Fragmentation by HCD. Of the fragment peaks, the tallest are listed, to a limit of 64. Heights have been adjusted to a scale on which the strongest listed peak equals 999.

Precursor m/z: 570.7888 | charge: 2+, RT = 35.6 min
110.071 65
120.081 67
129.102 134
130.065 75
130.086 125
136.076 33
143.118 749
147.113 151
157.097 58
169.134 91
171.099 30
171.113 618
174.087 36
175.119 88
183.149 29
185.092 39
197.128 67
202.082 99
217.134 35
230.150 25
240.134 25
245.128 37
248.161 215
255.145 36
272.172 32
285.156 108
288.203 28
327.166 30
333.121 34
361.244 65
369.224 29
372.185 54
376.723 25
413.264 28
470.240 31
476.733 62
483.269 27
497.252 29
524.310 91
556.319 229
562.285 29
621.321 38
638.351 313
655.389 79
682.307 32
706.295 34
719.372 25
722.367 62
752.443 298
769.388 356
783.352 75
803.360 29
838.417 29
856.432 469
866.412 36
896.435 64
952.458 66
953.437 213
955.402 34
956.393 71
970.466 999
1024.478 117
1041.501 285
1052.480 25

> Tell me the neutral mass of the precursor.
1139.563 Da, obtained as 2 × (m/z − 1.00728).

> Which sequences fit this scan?
VANSMNYLTK
Certainty: very high, 99%

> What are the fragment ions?
129.102 = y1-H2O+, 130.086 = y1-NH3+, 136.076 = immonium Y, 143.118 = a2+, 147.113 = y1+, 171.113 = b2+, 174.087 = internal NS-CO, 202.082 = internal NS, 230.150 = y2-H2O+, 248.161 = y2+, 285.156 = b3+, 333.121 = internal NSM, 361.244 = y3+, 372.185 = b4+, 476.733 = y8-H2O++, 524.310 = y4+, 621.321 = y5-NH3+, 638.351 = y5+, 769.388 = y6+, 838.417 = y7-H2O+, 856.432 = y7+, 952.458 = y8-H2O+, 953.437 = y8-NH3+, 970.466 = y8+, 1024.478 = y9-NH3+, 1041.501 = y9+